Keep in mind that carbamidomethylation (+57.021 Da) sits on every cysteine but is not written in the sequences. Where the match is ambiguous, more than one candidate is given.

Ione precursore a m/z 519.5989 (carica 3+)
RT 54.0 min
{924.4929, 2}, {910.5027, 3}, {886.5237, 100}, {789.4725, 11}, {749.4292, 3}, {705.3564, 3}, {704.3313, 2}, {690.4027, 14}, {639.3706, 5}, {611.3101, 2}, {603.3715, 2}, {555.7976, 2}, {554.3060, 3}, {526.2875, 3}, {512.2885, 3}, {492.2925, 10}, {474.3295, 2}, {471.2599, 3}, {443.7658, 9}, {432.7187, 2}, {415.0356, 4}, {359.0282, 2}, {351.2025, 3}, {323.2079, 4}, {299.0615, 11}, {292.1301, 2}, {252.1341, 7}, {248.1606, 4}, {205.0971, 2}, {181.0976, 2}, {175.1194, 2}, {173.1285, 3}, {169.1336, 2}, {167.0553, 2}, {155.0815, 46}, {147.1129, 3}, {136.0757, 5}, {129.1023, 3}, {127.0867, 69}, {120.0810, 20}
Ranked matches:
1. FGNQSVEQIEHLR [0.90]
PTMs: none
Chemical formula: C67H105N21O22
Theoretical neutral mass: 1555.7743 Da
Mass error: +0.4 ppm
Matched intensity: 10%
Bond coverage: 7 of 12
Protein: TBC1 domain family, member 8 (Tbc1d8, F1LWZ7)
Position in protein: 786-798
Precursor neutral mass: 1555.775 Da
Order not shown by the fragments: N3-Q4, E7-I9, E10-L12
Fragment ions: y1 = 175.12 | y4 = 554.31 | y7 = 924.49 | y8^2 = 512.29 | y9^2 = 555.80 | y12^2 = 705.36 | b2 = 205.10 | y10-NH3^2 = 611.31 | imm(F) = 120.08

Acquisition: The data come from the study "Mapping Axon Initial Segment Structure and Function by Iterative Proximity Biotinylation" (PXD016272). Species sampled: Rattus norvegicus. Cleaved with trypsin. These are HCD spectra.